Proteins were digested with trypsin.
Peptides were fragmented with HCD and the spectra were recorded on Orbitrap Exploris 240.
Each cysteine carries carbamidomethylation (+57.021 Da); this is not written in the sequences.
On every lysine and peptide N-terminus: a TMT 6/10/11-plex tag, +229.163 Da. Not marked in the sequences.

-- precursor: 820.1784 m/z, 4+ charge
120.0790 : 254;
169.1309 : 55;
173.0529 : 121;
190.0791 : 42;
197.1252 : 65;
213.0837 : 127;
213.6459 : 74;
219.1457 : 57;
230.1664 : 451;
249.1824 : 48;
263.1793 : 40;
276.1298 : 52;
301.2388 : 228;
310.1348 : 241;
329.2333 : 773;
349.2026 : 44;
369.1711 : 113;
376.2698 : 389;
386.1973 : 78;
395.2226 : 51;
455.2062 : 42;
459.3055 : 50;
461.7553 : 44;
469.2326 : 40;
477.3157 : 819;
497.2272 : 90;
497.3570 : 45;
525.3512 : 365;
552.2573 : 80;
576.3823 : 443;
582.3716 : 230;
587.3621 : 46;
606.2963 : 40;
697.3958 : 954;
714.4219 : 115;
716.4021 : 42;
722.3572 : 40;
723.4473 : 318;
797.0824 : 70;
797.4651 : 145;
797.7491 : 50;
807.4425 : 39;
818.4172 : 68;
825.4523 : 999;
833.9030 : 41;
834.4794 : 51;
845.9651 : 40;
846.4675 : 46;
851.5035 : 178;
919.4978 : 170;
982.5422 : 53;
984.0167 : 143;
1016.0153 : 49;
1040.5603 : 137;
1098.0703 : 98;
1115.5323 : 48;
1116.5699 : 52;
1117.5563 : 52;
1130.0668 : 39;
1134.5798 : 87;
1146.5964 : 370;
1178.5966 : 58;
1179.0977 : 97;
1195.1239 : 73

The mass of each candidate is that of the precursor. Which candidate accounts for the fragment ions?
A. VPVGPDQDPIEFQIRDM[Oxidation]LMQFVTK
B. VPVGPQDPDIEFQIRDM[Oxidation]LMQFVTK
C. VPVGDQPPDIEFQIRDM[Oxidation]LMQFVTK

Chosen: C (VPVGDQPPDIEFQIRDM[Oxidation]LMQFVTK). Match counts for b and y ions: 12 for A, 12 for B and 15 for C.

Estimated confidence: fairly high, 90%
Could also be: VPVGDQPPDIEFQIRDMLM[Oxidation]QFVTK (very low, 5%)
Assigned peaks for the leading candidate: 376.2698 is y1, 477.3157 is y2, 576.3823 is y3, 723.4473 is y4, 851.5035 is y5, 982.5422 is y6, 1016.0153 is y14 2+, 1130.0668 is y16 2+, 1178.5966 is y17 2+, 818.4172 is y18 3+, 329.2333 is b1, 525.3512 is b3, 582.3716 is b4, 697.3958 is b5, 825.4523 is b6, 1134.5798 is b9, 459.3055 is y2-H2O, 834.4794 is y5-NH3, 984.0167 is y14-CH4SO 2+, 1098.0703 is y16-CH4SO 2+, 1146.5964 is y17-CH4SO 2+, 807.4425 is b6-H2O, 1116.5699 is b9-H2O, 1117.5563 is b9-NH3, 301.2388 is a1, 497.3570 is a3, 169.1309 is int. PV-CO, 173.0529 is int. GD, 197.1252 is int. PV, 213.0837 is int. PD, 276.1298 is int. FQ, 310.1348 is int. PPD, 369.1711 is int. PVGD, 455.2062 is int. PDIE, 497.2272 is int. PVGDQ, 552.2573 is int. PPDIE, 120.0790 is imm F, 230.1664 is cleaved tag, 1179.0977 is y17 2+ M+1